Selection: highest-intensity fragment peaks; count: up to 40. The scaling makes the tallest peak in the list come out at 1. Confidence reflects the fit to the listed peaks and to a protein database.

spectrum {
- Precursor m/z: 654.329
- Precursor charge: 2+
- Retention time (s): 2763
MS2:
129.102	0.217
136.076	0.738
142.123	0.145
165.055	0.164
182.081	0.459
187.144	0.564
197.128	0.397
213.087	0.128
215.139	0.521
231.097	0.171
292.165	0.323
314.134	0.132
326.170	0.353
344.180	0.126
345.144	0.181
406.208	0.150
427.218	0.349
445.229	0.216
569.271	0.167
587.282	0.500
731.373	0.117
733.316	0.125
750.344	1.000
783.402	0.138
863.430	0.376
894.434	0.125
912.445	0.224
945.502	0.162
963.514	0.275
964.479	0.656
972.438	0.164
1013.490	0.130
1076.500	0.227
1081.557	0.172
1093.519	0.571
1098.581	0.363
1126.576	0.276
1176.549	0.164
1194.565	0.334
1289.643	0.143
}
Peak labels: y1 +Y 182.081 | y2 +Y 345.144 | y4 +KN 587.282 | y5 +Y 750.344 | y6 +I 863.430 | y7 +T 964.479 | y8 +E 1093.519 | y9 +T 1194.565 | b2 +LT 215.139 | b3 +E 344.180 | b4 +T 445.229 | b8 963.514 | b9 +Y 1126.576 | y4-H2O 569.271 | y5-NH3 733.316 | y8-NH3 1076.500 | y9-H2O 1176.549 | b2-H2O 197.128 | b3-H2O 326.170 | b4-H2O 427.218 | b8-H2O 945.502 | a2 187.144 | a9 1098.581 | TE-H2O internal 213.087 | TE internal 231.097 | YK internal 292.165 | YKN internal 406.208 | imm. Y 136.076
Proposed peptide: LTETIYKNYY (0.99)
Modifications: none | Theoretical neutral mass: 1306.6445 Da | Share of listed intensity explained: 84% | Bonds covered: 8 of 9 | Protein match: 7SK snRNA methylphosphate capping enzyme (MEPCE, Q7L2J0) | Residues: 629-638 | Measured neutral mass: 1306.643 Da

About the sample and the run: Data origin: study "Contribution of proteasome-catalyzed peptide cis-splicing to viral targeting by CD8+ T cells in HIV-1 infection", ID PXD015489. Organism: Homo sapiens. Recorded for this sample: strain: C8166; material: T cell line cells; treatment: uninfected; extract: HLA class I-bound peptides (W6/32 immunoprecipitation). Measurement was carried out with no protease digestion. Acquisition was done on Orbitrap Fusion Lumos.